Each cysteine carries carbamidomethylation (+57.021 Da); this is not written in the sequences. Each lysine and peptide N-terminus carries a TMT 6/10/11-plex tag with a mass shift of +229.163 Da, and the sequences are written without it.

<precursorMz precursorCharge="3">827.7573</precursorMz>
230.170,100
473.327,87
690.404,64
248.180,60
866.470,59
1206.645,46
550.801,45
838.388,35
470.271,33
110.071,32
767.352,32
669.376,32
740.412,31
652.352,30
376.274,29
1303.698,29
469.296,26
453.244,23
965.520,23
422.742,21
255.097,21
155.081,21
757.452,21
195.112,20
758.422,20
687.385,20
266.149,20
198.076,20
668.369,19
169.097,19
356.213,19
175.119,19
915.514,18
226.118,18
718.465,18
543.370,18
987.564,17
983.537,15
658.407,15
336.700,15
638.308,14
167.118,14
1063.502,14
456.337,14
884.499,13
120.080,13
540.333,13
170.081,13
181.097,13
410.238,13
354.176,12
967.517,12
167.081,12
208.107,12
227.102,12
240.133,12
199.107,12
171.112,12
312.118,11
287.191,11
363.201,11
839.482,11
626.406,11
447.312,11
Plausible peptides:
1. GS[Phospho]LAEAVGSPPPAATPTPTPPTR, 0.99
Modified residues: phosphorylation on S2 | Calculated mass: 2480.2515 Da | Share of listed intensity explained: 44% | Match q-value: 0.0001 | Protein's organism: Homo sapiens | Measured neutral mass: 2480.250 Da
Peak assignments:
175.119  y1
230.170  whole tag
240.133  internal-PAA
266.149  internal-PPA
287.191  b1
356.213  b2-H3PO4
363.201  internal-PPPA
453.244  y4-NH3
469.296  b3-H3PO4
470.271  y4
540.333  b4-H3PO4
638.308  b4
652.352  y13++
668.369  y6
669.376  b5-H3PO4
740.412  b6-H3PO4
767.352  b5
838.388  b6
839.482  b7-H3PO4
866.470  y8
967.517  y9
983.537  b9-H3PO4
1063.502  b9-H2O
1206.645  y12
1303.698  y13

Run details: Sample: Homo sapiens. The sample: material: biliary tract cancer cells; strain: KKU-100; time: 15 min; extract: Fe(III)-IMAC phosphopeptide enrichment. Proteolysis: trypsin. The spectra were recorded on Q Exactive.